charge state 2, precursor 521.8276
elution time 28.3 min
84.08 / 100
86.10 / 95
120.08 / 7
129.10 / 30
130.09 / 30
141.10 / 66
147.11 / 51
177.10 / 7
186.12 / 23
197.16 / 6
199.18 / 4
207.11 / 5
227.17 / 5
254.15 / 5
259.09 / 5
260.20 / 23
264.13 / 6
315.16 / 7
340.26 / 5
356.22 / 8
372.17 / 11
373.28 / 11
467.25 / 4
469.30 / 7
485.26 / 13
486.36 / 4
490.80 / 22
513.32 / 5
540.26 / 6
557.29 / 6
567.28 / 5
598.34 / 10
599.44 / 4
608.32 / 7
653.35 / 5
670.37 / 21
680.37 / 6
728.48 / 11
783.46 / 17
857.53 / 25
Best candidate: [Carbamidomethyl]-KEEILLIK
Estimated probability: 70%
Other candidates: K[Carbamidomethyl]EEILLIK (prob. 20%)
From protein: Multifunctional protein CAD (CAD, P27708); Location: 1618-1625; Organism: Homo sapiens
Annotation (top candidate):
immonium K-NH3 84.08
immonium L/I 86.10
y1 147.11
y1-H2O 129.10
y1-NH3 130.09
y7 857.53
b1 186.12
y2 260.20
b5 670.37
b6 783.46
int. EEIL 485.26
y6 728.48
y3 373.28
int. EEI 372.17
int. EIL 356.22
int. EILL 469.30
b2 315.16
b4-NH3 540.26
b4 557.29
int. IL 227.17
b5-NH3 653.35
p-NH3++ 513.32
int. EE 259.09
int. ILL 340.26
y5 599.44
int. IL-CO 199.18
y4 486.36

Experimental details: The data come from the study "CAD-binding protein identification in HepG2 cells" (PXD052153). The sample was taken from Homo sapiens. Recorded for this sample: strain: HepG2; material: cell lysate; genotype: stable expression of FLAG-tagged CAD; treatment: pull-down with bait FLAG-CAD; extract: anti-FLAG M2 affinity purification, on-bead tryptic digest. Proteolytic enzyme: trypsin. Instrument = Q Exactive; fragmentation = HCD.